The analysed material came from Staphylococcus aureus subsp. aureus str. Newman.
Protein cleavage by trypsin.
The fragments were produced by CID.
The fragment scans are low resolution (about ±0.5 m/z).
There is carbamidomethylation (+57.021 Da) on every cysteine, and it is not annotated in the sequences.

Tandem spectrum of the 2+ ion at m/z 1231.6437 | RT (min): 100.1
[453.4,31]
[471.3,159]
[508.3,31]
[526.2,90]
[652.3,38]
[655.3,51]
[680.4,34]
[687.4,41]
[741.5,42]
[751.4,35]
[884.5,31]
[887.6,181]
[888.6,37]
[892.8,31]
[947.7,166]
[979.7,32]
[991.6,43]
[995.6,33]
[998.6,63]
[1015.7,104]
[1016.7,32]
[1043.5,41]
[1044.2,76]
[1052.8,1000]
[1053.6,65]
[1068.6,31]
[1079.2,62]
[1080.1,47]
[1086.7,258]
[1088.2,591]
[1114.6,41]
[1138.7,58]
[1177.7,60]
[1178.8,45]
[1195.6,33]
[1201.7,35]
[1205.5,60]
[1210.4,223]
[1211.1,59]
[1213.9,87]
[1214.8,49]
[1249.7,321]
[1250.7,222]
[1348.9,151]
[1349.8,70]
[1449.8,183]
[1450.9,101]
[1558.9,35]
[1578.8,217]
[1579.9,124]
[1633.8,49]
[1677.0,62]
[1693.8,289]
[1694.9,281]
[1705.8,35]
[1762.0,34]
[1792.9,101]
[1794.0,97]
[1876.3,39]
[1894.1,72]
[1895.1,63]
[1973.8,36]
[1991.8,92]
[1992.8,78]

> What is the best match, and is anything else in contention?
1. WTAPLTVDETVYAQSLTDKPVK | very strong

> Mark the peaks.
[(1052.8, "y19^2"), (1088.2, "y20^2"), (1249.7, "y11"), (1693.8, "y15"), (1694.9, "y15+i"), (1086.7, "y10"), (1250.7, "y11+i"), (1578.8, "y14"), (1449.8, "y13"), (887.6, "y8"), (947.7, "y17^2"), (471.3, "y4"), (1348.9, "y12"), (1579.9, "y14+i"), (1015.7, "y9"), (1792.9, "y16"), (1450.9, "y13+i"), (1794.0, "y16+i"), (1991.8, "b18"), (1213.9, "b11"), (1992.8, "b18+i"), (1894.1, "y17"), (1349.8, "y12+i"), (1895.1, "y17+i"), (998.6, "y9-17"), (1138.7, "y21^2"), (1214.8, "b11+i"), (741.5, "a7"), (687.4, "y6"), (1114.6, "b10"), (652.3, "b6-18"), (888.6, "y8+i"), (1558.9, "b14-17"), (751.4, "b7-18"), (1195.6, "b11-18"), (1016.7, "y9+i"), (884.5, "b8"), (1068.6, "y10-18"), (453.4, "y4-18")]

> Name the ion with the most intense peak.
That's y19^2 at m/z 1052.8, in other words the last 19 residues (PLTVDETVYAQSLTDKPVK), charge 2+.

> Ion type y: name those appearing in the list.
y4, y6, y8, y9, y10, y11, y12, y13, y14, y15, y16, y17, y19, y20 and y21.